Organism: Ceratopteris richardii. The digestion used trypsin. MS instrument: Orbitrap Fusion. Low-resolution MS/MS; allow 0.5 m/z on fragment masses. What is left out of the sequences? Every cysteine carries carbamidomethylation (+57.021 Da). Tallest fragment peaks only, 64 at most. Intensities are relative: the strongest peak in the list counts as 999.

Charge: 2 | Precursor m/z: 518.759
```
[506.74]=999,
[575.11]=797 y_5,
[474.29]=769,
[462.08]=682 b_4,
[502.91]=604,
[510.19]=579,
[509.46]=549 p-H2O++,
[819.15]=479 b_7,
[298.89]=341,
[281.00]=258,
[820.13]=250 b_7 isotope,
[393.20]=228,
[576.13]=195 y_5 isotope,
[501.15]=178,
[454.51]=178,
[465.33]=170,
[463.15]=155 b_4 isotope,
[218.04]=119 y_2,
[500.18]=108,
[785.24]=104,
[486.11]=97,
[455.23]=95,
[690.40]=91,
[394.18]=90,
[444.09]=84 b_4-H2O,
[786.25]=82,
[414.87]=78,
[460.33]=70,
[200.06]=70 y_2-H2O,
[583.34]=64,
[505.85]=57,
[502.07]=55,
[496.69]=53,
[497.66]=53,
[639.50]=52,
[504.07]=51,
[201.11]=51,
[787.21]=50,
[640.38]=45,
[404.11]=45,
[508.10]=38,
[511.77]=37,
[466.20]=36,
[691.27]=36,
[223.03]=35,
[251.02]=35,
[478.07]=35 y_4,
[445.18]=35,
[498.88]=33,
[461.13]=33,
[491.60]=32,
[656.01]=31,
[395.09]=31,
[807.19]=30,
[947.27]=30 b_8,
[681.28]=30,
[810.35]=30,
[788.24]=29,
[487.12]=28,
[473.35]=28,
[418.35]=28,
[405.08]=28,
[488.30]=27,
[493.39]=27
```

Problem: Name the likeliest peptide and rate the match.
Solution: FVNTPPYQA - firm, 98%

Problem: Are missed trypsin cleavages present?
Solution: Zero missed sites.